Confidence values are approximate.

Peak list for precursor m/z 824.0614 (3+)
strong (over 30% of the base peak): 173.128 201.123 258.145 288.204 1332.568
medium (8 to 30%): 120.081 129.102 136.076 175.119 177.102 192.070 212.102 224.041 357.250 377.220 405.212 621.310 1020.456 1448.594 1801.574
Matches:
1. SIGFIGGTYKNPNTNQDEMDIR, 0.90
Theoretical neutral mass: 2469.1594 Da
Bond coverage: 5 of 21
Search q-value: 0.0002
Order not fixed by the main ion series: S1-I2, I5-D20
Peaks accounted for: 120.081 is immonium F; 136.076 is immonium Y; 173.128 is a2; 175.119 is y1; 201.123 is b2; 212.102 is internal NP; 258.145 is b3; 288.204 is y2; 377.220 is a4; 405.212 is b4

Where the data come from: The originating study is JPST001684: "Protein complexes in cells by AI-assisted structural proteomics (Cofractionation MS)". Derived from Bacillus subtilis subsp. subtilis str. 168. The sample: strain: 168. The peptides result from digestion with trypsin. Analysis was carried out on Q Exactive.